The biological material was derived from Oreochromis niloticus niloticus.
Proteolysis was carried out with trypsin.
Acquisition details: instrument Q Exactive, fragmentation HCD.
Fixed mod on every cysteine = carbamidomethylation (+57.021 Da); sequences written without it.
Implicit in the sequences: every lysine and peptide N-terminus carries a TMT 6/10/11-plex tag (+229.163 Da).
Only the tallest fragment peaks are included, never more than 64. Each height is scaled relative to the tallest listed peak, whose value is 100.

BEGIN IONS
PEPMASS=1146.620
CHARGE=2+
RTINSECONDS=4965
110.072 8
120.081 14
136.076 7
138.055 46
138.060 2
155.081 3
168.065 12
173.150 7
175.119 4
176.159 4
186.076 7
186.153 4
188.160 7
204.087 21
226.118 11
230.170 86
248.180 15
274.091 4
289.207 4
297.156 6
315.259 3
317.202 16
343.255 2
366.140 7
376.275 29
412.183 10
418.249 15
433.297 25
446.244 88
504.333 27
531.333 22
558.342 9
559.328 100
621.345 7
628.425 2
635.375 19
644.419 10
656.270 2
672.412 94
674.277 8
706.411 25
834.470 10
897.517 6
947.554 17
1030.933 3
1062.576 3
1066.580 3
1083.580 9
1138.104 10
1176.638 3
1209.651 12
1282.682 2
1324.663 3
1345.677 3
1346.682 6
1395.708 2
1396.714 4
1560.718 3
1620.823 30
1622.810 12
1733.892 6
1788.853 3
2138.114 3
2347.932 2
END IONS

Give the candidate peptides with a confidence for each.
SEILPQADFDLQAMAGK
Estimated confidence: 99%

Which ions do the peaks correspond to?
376.275 y1; 433.297 y2; 504.333 y3; 635.375 y4; 706.411 y5; 834.470 y6; 947.554 y7; 1062.576 y8; 1209.651 y9; 1395.708 y11; 1620.823 y13; 317.202 b1; 446.244 b2; 559.328 b3; 672.412 b4; 897.517 b6; 1083.580 b8; 1345.677 b10; 289.207 a1; 418.249 a2; 531.333 a3; 644.419 a4; 1138.104 p-NH3(2+); 226.118 int PQ; 297.156 int PQA; 412.183 int PQAD; 674.277 int PQADFD; 120.081 imm(F); 230.170 cleaved tag; 1396.714 y11+i